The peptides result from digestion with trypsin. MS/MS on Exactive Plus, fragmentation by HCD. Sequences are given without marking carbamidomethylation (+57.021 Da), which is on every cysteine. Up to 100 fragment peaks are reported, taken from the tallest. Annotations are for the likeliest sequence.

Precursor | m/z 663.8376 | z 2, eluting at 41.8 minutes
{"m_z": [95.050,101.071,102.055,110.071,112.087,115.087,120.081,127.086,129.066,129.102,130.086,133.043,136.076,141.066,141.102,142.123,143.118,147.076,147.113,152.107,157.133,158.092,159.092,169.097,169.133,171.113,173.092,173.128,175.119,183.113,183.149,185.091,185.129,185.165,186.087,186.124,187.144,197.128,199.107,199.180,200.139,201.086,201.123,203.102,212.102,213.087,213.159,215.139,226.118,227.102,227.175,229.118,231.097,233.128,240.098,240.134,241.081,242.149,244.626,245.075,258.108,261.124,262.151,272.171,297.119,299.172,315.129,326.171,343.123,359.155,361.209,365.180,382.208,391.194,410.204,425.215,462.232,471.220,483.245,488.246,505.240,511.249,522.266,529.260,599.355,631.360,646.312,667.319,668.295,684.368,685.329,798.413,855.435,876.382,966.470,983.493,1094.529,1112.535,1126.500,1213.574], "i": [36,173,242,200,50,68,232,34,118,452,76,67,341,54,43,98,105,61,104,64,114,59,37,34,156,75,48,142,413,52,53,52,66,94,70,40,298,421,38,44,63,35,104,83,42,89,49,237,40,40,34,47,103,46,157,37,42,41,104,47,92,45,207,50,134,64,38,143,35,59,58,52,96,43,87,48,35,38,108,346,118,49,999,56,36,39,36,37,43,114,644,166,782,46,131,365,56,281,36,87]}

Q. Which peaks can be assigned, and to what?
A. Imm-Q (101.07), Imm-E (102.06), Imm-R-NH3 (112.09), Imm-Y (136.08), int(GL-CO) (143.12), y1-NH3+ (158.09), int(GL) (171.11), y1+ (175.12), int(QG) (186.09), a2+ (187.14), b2-H2O+ (197.13), int(TE-CO) (203.10), int(TE-H2O) (213.09), b2+ (215.14), int(TE) (231.10), int(YP-CO) (233.13), int(EQ-H2O) (240.10), int(EQ) (258.11), int(YP) (261.12), y2+ (262.15), int(EQG-H2O) (297.12), int(QGL) (299.17), int(EQG) (315.13), b3-H2O+ (326.17), int(TEQ) (359.16), y6-NH3++ (391.19), y3+ (425.22), int(QGLY) (462.23), y8-H2O++ (483.25), y4-NH3+ (505.24), b5-H2O+ (511.25), y4+ (522.27), b5+ (529.26), y5-H2O+ (667.32), y5+ (685.33), y6+ (798.41), y7+ (855.44), y8-NH3+ (966.47), y8+ (983.49), y9-H2O+ (1094.53), y9+ (1112.54), y10+ (1213.57)

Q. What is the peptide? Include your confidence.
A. LTEQGLYPYSR (confidence 99%)

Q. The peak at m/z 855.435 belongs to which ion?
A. m/z 855.435 is assigned as y7+, that is, the last 7 residues (GLYPYSR), charge 1+.

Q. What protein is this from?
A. Ribonucleoside-triphosphate reductase, anaerobic (Moth_1449, Q2RII0), residues 453 to 463 (other genes whose proteins hold it: 1).

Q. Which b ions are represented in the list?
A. b2 and b5.

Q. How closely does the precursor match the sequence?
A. Calculation gives m/z 663.8381, hence an error of -0.7 ppm.